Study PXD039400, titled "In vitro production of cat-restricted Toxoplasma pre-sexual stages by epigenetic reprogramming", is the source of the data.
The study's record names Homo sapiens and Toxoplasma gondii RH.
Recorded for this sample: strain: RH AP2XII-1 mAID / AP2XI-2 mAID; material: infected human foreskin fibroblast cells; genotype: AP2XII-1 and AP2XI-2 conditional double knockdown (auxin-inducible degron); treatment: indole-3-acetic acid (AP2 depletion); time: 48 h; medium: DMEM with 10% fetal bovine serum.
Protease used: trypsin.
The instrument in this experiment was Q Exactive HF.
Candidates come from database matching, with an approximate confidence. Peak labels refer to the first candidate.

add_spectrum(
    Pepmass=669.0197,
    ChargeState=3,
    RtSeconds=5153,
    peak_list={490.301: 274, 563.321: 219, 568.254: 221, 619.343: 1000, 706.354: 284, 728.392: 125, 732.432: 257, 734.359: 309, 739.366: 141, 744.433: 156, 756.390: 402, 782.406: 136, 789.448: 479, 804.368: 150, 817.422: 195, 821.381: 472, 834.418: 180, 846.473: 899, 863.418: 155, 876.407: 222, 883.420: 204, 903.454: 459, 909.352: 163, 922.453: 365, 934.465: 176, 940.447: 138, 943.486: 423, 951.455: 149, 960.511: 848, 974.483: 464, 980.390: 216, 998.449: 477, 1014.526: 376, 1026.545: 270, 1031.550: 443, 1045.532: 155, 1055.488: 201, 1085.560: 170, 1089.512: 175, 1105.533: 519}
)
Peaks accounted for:
490.301 → y4
619.343 → y5 +E
732.432 → y6 +I
789.448 → y7 +G
846.473 → y8 +G
960.511 → y9 +N
1031.550 → y10 +A
756.390 → b7
903.454 → b8 +F
1045.532 → b10 +AA
943.486 → y9-NH3
1014.526 → y10-NH3
1085.560 → y11-NH3
739.366 → b7-NH3
728.392 → a7
Sequence: LKENAEAFAANGGIETTIR
P(correct): 99%
Share of listed intensity explained: 51%; Bond coverage: 9 of 18; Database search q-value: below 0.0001